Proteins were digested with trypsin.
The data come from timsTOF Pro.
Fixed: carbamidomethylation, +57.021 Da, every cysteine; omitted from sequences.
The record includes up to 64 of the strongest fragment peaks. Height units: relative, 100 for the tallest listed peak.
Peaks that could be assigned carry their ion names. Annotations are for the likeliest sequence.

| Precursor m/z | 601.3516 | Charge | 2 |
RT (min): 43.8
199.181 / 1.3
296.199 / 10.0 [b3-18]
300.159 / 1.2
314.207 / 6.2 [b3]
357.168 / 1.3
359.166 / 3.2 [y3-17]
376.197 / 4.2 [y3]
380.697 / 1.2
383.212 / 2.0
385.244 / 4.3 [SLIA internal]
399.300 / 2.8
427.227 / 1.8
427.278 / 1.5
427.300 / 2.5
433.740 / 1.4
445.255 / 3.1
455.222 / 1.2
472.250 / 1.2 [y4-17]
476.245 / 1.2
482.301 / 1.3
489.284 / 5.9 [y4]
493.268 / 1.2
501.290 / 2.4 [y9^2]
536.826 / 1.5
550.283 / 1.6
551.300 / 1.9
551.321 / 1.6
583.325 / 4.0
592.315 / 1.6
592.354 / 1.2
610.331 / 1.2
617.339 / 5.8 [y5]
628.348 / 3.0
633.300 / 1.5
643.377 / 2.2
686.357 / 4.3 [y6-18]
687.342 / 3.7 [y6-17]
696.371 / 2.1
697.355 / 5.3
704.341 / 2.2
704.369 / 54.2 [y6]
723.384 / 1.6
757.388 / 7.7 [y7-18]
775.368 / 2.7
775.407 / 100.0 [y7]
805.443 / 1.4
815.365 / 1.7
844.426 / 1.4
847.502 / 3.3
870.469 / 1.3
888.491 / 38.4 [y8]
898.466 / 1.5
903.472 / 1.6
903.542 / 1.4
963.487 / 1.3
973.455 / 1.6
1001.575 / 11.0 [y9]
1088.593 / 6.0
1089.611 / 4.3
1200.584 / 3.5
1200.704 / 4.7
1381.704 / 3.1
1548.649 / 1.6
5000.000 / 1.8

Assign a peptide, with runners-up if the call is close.
LSLIASQINSR
Reliability: confident